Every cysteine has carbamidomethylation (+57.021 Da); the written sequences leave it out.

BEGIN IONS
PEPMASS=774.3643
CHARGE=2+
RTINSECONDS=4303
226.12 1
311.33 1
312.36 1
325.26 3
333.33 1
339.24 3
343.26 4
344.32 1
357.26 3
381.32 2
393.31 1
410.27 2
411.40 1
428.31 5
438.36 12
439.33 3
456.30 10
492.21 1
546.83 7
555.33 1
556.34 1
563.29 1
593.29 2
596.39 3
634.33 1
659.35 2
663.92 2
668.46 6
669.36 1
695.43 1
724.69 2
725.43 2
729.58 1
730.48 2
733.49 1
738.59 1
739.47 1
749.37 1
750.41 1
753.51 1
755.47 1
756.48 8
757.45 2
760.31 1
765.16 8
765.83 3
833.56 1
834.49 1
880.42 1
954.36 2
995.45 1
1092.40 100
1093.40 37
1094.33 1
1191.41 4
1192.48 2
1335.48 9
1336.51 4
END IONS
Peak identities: 339.24 = b4-H2O; 357.26 = b4; 428.31 = a5; 438.36 = b5-H2O; 439.33 = b5-H2O 13C; 456.30 = b5; 546.83 = y10^2; 596.39 = y11^2; 724.69 = y14^2; 765.16 = prec-H2O^2; 1092.40 = y10; 1093.40 = y10 13C; 1191.41 = y11; 1192.48 = y11 13C; 1335.48 = y13; 1336.51 = y13 13C
Peptide candidates:
1. VIGSVPDMDAADTEK: 0.99
Formula: C64H106N16O26S
Error: -2.9 ppm
Backbone bonds with an ion: 4 of 14
Precursor neutral mass: 1546.714 Da

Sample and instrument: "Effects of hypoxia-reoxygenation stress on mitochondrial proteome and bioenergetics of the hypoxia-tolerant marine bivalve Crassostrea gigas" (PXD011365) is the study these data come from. Material from Magallana gigas was analysed. The sample: material: gill mitochondria; extract: phosphoprotein-enriched mitochondrial proteins. Cleaved with trypsin. Precursor fragmentation: CID. Fragment m/z values are accurate only to about 0.5.